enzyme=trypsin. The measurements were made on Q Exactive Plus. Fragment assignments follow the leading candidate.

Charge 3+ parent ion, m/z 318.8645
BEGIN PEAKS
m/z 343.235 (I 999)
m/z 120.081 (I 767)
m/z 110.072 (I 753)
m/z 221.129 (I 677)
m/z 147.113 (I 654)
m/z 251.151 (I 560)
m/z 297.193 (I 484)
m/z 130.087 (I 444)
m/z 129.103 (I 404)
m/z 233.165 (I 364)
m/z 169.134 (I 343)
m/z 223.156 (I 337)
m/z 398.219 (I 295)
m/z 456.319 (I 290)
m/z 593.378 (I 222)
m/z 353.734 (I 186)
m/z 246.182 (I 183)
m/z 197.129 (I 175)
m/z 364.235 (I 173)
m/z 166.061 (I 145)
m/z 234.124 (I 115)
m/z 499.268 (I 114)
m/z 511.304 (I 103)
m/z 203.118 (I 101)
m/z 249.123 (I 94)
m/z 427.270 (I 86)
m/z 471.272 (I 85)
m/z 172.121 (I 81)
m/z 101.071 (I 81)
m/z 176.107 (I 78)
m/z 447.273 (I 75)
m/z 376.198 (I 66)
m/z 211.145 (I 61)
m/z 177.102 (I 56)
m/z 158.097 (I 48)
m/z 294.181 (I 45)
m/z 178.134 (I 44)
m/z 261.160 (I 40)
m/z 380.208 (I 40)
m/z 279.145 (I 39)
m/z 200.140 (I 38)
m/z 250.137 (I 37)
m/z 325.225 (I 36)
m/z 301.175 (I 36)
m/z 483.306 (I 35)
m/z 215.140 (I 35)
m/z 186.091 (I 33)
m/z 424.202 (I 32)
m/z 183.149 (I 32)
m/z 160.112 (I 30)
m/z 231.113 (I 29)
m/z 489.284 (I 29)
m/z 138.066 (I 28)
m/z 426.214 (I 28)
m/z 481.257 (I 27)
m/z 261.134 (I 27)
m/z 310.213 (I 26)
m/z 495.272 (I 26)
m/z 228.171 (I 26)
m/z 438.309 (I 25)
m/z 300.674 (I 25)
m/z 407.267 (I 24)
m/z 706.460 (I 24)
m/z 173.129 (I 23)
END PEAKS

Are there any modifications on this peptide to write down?
No modifications to list.

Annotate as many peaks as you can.
110.072	Imm-H
120.081	Imm-F
129.103	y1-H2O+
130.087	y1-NH3+
147.113	y1+
169.134	internal PV-CO
172.121	y3++
183.149	internal IP-CO
197.129	internal PV
211.145	internal IP
221.129	a2+
223.156	internal IH-CO
228.171	y2-H2O+
231.113	b2-H2O+
233.165	internal FI-CO
246.182	y2+
249.123	b2+
250.137	b4++
251.151	internal IH
261.160	internal FI
297.193	y5++
310.213	internal IPV
325.225	y3-H2O+
343.235	y3+
353.734	y6++
364.235	internal IHI
398.219	internal FIH
427.270	y7++
438.309	y4-H2O+
447.273	internal HIPV
456.319	y4+
471.272	a4+
481.257	b4-H2O+
499.268	b4+
511.304	internal FIHI
593.378	y5+
706.460	y6+

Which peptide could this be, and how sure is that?
TFIHIPVK - 99%

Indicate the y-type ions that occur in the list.
y1, y2, y3, y4, y5, y6 and y7.

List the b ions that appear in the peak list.
b2 and b4.

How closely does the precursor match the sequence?
Compared with the calculated m/z (318.8639), the error amounts to +1.9 ppm.

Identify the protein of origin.
26S proteasome regulatory subunit RPN8, putative (PF3D7_0912900, Q8I323), residues 165 to 172.